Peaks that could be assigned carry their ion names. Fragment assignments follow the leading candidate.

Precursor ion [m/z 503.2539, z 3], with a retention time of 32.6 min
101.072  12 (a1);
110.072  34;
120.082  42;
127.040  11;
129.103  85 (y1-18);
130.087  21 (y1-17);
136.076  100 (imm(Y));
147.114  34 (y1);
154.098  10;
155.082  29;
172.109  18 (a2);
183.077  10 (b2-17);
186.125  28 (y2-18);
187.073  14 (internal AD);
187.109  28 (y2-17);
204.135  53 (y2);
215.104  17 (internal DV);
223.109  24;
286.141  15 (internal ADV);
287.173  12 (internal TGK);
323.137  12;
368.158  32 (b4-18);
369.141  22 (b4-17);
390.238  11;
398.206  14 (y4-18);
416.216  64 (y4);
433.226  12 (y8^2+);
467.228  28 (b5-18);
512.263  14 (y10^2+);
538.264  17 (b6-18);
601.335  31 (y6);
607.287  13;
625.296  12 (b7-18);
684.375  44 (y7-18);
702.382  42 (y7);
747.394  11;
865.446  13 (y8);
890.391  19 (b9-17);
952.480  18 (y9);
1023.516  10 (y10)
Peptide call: QAADVASYTGKPDGK
Conf.: very strong
Modifications: none
Calculated monoisotopic mass: 1506.7314 Da
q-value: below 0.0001
Residues the ladder does not order: Q1-V5, G10-K11, P12-D13

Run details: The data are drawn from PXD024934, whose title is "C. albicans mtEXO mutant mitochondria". Sample: Candida albicans. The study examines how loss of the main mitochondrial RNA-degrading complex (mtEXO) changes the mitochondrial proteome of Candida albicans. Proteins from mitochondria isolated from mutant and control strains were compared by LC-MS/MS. Sample details: material: isolated mitochondria; extract: FASP trypsin digest. Digestion of the proteins employed trypsin. Acquisition details: instrument LTQ Orbitrap Elite, fragmentation HCD.